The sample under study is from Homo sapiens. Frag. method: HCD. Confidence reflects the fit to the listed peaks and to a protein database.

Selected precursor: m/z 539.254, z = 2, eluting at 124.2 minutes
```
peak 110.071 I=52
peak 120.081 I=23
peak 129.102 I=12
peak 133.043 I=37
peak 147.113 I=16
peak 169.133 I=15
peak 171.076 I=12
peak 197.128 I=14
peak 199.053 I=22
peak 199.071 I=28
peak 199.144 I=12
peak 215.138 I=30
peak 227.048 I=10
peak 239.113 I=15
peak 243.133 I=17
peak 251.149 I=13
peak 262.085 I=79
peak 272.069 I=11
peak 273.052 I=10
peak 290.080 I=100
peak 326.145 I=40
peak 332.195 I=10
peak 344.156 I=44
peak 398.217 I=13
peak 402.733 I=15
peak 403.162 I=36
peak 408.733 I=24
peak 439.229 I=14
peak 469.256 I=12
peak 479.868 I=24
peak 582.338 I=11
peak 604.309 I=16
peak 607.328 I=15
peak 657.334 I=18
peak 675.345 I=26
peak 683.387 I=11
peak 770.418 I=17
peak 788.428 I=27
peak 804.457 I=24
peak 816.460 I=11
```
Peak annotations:
344.156  y3+
604.309  y5+
675.345  y6+
788.428  y7+
290.080  b2+
403.162  b3+
326.145  y3-H2O+
439.229  y4-H2O+
657.334  y6-H2O+
770.418  y7-H2O+
272.069  b2-H2O+
133.043  a1+
262.085  a2+
215.138  EL-CO internal
239.113  HT internal
243.133  EL internal
251.149  LH internal
332.195  LAF internal
398.217  FLH internal
469.256  AFLH internal
110.071  immonium H
120.081  immonium F
Peptide candidates:
* C(+57.02)ELAFLHTS: 98%
Modifications: carbamidomethylation on C1
Elemental formula: C47H72N12O15S
Share of listed intensity explained: 69%
Bond coverage: 4 of 8
Protein match: Methanethiol oxidase (SELENBP1, Q13228)
Organism: Homo sapiens
Order not fixed by the main ion series: C1-E2, F5-L6, H7-S9